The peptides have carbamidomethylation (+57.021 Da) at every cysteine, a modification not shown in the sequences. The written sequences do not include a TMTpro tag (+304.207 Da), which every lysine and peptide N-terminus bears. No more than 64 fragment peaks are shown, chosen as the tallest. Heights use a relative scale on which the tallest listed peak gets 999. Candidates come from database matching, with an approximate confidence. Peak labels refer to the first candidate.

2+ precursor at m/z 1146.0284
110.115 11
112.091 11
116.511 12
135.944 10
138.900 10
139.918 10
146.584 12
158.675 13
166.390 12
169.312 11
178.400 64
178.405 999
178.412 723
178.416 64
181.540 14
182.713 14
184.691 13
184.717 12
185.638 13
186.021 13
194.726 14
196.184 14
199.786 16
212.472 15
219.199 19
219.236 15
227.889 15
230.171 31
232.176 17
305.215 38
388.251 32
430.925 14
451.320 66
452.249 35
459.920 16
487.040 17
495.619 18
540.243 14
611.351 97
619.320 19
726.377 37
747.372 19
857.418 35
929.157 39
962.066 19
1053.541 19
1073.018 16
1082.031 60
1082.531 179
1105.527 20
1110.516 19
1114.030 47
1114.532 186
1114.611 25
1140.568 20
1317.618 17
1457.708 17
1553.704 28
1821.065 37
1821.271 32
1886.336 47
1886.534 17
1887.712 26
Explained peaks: [(451.320, "y(1) +K"), (611.351, "y(2) +C"), (726.377, "y(3) +D"), (857.418, "y(4) +M"), (452.249, "b(1) +M(ox)"), (1053.541, "y(6)-CH4SO"), (1140.568, "y(7)-CH4SO"), (619.320, "b(3)-CH4SO"), (1110.516, "b(8)-CH4SO"), (1114.030, "parent-CH4SO++"), (305.215, "cleaved tag")]
Interpretation: M(ox)ACGAEFSM(ox)IMDCK 0.85
Elemental formula: C82[13C]14H157N19[15N]4O30S5; Calculated mass: 2290.0421 Da; Precursor mass error: +0.0 ppm; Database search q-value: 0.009; Protein match: Protein RCC2 (RCC2, Q9P258); Taxon: Homo sapiens; Observed mass: 2290.042 Da

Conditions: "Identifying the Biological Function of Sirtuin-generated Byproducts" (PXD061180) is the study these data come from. Material from Homo sapiens was analysed. enzyme=trypsin. Instrument: Orbitrap Fusion Lumos (fragmentation by HCD).